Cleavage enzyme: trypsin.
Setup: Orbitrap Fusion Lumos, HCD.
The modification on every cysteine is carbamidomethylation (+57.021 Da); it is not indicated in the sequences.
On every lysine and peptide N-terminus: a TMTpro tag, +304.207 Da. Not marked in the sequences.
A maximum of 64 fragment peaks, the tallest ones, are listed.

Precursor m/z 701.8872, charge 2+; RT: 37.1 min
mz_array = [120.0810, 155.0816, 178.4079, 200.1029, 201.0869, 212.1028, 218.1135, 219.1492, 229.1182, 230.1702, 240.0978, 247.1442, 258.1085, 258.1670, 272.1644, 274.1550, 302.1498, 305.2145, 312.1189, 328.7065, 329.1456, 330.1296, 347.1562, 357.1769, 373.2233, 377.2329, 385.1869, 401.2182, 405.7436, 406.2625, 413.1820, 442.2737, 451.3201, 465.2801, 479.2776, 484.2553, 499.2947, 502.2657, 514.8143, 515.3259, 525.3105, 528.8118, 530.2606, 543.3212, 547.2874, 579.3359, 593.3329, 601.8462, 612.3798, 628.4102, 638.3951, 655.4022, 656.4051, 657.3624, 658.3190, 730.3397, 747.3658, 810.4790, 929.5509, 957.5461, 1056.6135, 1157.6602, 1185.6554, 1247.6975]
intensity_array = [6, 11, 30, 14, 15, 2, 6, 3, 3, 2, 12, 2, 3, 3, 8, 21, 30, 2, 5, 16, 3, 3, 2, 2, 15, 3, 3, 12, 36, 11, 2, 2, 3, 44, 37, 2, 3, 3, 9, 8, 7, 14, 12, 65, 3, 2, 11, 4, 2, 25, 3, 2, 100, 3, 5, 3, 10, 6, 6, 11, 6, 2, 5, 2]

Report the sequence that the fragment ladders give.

Precursor m/z 701.8872 at 2+ works out to 1401.760 Da neutral mass.

y ladder (C-terminus first), start = water + proton (19.018):
y2 218.1135: +199.0957 = a gap that fits A + Q (order open)
y3 347.1562: +129.0427 = E
y 747.3658: +400.2096 = a gap, not read here
Remainder from the last y ion to MH+: 655.40 = a gap, not read here

b ions, from the N-terminus, starting at a proton (1.007):
b1 406.2625: +405.2552 = T with the terminal +304.21
b2 543.3212: +137.0587 = H
b3 656.4051: +113.0839 = L/I
b5 810.4790: +154.0739 = a gap that fits G + P (order open)
b6 957.5461: +147.0671 = F
b7 1056.6135: +99.0674 = V
b8 1185.6554: +129.0419 = E
Step from the last b ion to MH+ less water: 199.10 = a gap that fits A + Q (order open)

Reading, N- to C-terminus: THL[gap 154.0739]FVE[gap 199.0957] (unresolved stretches are given as masses). Any L could be I.

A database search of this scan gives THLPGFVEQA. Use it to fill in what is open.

Gap 154.0739 -> PG (154.074)
Gap 199.0957 -> QA (199.096)
Calculated mass 1401.758 Da; observed 1401.760 Da.

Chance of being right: 99%
Assigned peaks: y2 at 218.1135 | y3 at 347.1562 | y7 at 747.3658 | b1 at 406.2625 | b2 at 543.3212 | b3 at 656.4051 | b5 at 810.4790 | b5^2 at 405.7436 | b6 at 957.5461 | b6^2 at 479.2776 | b7 at 1056.6135 | b7^2 at 528.8118 | b8 at 1185.6554 | b8^2 at 593.3329 | b9^2 at 657.3624 | y2-H2O at 200.1029 | y2-NH3 at 201.0869 | y3-H2O at 329.1456 | y3-NH3 at 330.1296 | y7-NH3 at 730.3397 | b2-H2O at 525.3105 | b3-H2O at 638.3951 | a2 at 515.3259 | a3 at 628.4102 | a6 at 929.5509 | a8 at 1157.6602 | internal-PG at 155.0816 | internal-FV-CO at 219.1492 | internal-VE at 229.1182 | internal-EQ-H2O at 240.0978 | internal-FV at 247.1442 | internal-EQ at 258.1085 | internal-PGF at 302.1498 | internal-VEQ at 357.1769 | internal-PGFV at 401.2182 | internal-PGFVE at 530.2606 | internal-PGFVEQ at 658.3190 | imm F at 120.0810 | cleaved tag at 305.2145